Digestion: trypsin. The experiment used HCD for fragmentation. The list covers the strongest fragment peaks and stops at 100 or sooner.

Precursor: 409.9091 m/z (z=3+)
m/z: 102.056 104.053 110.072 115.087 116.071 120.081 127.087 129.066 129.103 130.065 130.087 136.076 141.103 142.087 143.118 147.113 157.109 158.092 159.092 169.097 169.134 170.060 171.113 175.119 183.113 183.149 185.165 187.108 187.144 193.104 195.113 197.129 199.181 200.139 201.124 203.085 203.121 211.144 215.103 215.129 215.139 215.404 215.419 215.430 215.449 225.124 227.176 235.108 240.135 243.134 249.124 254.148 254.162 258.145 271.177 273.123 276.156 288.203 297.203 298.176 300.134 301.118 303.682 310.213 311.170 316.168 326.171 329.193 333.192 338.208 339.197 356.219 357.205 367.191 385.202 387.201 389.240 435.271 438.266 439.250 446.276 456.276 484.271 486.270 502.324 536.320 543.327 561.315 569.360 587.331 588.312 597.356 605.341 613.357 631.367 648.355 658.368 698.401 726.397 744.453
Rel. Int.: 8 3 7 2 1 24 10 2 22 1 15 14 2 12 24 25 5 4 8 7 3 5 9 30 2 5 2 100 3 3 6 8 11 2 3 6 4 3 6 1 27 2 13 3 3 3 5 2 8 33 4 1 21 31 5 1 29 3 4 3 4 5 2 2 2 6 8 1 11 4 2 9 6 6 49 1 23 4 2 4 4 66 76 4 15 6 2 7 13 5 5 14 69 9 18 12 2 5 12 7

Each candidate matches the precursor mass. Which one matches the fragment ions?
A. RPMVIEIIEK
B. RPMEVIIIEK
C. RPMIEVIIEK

A, peptide RPMVIEIIEK. Matched b and y ion counts: 12 for A, 9 for B and 9 for C.

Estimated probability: 0.99
Fragment assignments: 102.06 (imm E); 104.05 (imm M); 129.10 (y1-H2O); 130.09 (y1-NH3); 147.11 (y1); 193.10 (b3 2+); 254.16 (b2); 258.15 (y2-H2O); 276.16 (y2); 338.21 (int IEI-H2O); 356.22 (int IEI); 357.21 (a3); 367.19 (b3-H2O); 385.20 (b3); 389.24 (y3); 456.28 (a4); 484.27 (b4); 502.32 (y4); 569.36 (a5); 597.36 (b5); 613.36 (y5-H2O); 631.37 (y5); 698.40 (a6); 726.40 (b6); 744.45 (y6)